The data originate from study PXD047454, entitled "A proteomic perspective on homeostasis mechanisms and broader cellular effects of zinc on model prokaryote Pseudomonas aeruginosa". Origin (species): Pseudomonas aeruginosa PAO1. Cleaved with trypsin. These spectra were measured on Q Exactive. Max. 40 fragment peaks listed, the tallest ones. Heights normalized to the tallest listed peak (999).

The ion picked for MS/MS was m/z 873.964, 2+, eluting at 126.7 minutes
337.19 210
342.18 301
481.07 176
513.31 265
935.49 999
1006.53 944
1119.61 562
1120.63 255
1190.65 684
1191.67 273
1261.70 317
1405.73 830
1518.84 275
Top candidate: MPLGSAALAGTTYPIQR
ID confidence: confident, 99%
Calculated mass: 1745.9134 Da; Explained intensity: 85%; Cleavages seen: 8 of 16; Protein match: Argininosuccinate lyase (argH, P50987); Location: 198-214; Taxon: Pseudomonas aeruginosa; Observed mass: 1745.913 Da
Ions assigned:
513.31 → y4
935.49 → y8
1006.53 → y9
1119.61 → y10
1190.65 → y11
1261.70 → y12
1405.73 → y14
1518.84 → y15
342.18 → b3